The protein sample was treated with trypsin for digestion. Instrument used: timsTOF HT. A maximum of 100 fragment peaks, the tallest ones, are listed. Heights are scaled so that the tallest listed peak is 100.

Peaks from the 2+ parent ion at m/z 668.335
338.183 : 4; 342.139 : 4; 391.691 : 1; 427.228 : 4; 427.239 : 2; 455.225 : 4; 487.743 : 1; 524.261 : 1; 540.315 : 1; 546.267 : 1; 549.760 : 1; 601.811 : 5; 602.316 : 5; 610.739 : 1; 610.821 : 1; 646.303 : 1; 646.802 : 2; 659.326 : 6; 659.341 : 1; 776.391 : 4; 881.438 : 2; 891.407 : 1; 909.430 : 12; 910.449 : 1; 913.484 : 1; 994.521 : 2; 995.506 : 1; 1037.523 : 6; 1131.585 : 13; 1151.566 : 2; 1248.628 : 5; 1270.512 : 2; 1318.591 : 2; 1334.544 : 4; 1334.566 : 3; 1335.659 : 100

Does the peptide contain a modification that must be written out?
None to report.

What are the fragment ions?
y3 342.139
y4 455.225
y8 909.430
y9 1037.523
y10 1151.566
y11 1248.628
b4 427.228
b7++ 391.691
b8 881.438
b9 994.521
b10 1131.585
b11++ 601.811
y8-H2O 891.407
parent-H2O++ 659.326
parent 1335.659
b11++ 13C 602.316

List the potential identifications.
SPNKPEEVLHAD
Reliability: near certain